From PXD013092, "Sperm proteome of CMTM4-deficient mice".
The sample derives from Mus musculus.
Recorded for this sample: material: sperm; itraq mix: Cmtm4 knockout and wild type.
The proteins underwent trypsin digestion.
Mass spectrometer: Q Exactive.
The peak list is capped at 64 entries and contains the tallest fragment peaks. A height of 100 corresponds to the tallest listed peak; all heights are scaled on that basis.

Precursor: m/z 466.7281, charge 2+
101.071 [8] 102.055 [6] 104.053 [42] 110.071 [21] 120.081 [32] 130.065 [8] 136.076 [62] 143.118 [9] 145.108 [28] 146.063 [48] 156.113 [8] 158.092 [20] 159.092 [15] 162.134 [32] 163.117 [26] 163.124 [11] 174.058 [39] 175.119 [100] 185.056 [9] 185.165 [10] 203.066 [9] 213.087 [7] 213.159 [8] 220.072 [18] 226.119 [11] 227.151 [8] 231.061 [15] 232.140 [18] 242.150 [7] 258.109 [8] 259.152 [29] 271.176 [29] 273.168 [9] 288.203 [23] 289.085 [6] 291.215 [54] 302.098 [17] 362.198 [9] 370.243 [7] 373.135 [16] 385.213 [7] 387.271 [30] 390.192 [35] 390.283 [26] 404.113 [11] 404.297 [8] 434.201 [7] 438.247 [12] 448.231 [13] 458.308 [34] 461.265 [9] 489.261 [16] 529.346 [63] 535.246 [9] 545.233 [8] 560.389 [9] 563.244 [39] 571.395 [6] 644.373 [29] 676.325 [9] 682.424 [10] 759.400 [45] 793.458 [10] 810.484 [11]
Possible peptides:
1) (ac)-MDDAAVLR (secure, 99%)
Mods: acetylation on the N-terminus; Molecular formula: C38H65N11O14S; Calculated monoisotopic mass: 931.4433 Da; Precursor error: -1.8 ppm; Matched intensity: 47%; Bonds covered: 7 of 7; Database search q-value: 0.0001; Protein: Testis-specific serine/threonine-protein kinase 2 (Tssk2, O54863); Position in protein: 1-8; Taxon: Mus musculus; Precursor neutral mass: 931.442 Da
Explained peaks:
101.071 [8](n/a) 102.055 [6](n/a) 104.053 [42](immonium M) 110.071 [21](n/a) 120.081 [32](n/a) 130.065 [8](n/a) 136.076 [62](n/a) 143.118 [9](n/a) 145.108 [28](n/a) 146.063 [48](a1) 156.113 [8](n/a) 158.092 [20](y1-NH3) 159.092 [15](n/a) 162.134 [32](n/a) 163.117 [26](n/a) 163.124 [11](n/a) 174.058 [39](b1) 175.119 [100](y1) 185.056 [9](n/a) 185.165 [10](int. VL-CO) 203.066 [9](int. DD-CO) 213.087 [7](n/a) 213.159 [8](int. VL) 220.072 [18](n/a) 226.119 [11](n/a) 227.151 [8](n/a) 231.061 [15](int. DD) 232.140 [18](n/a) 242.150 [7](int. AAV) 258.109 [8](int. DAA) 259.152 [29](n/a) 271.176 [29](y2-NH3) 273.168 [9](n/a) 288.203 [23](y2) 289.085 [6](b2) 291.215 [54](n/a) 302.098 [17](int. DDA) 362.198 [9](n/a) 370.243 [7](y3-NH3) 373.135 [16](int. DDAA) 385.213 [7](n/a) 387.271 [30](y3) 390.192 [35](n/a) 390.283 [26](n/a) 404.113 [11](b3) 404.297 [8](n/a) 434.201 [7](n/a) 438.247 [12](n/a) 448.231 [13](n/a) 458.308 [34](y4) 461.265 [9](n/a) 489.261 [16](n/a) 529.346 [63](y5) 535.246 [9](n/a) 545.233 [8](n/a) 560.389 [9](n/a) 563.244 [39](n/a) 571.395 [6](n/a) 644.373 [29](y6) 676.325 [9](n/a) 682.424 [10](n/a) 759.400 [45](y7) 793.458 [10](n/a) 810.484 [11](n/a)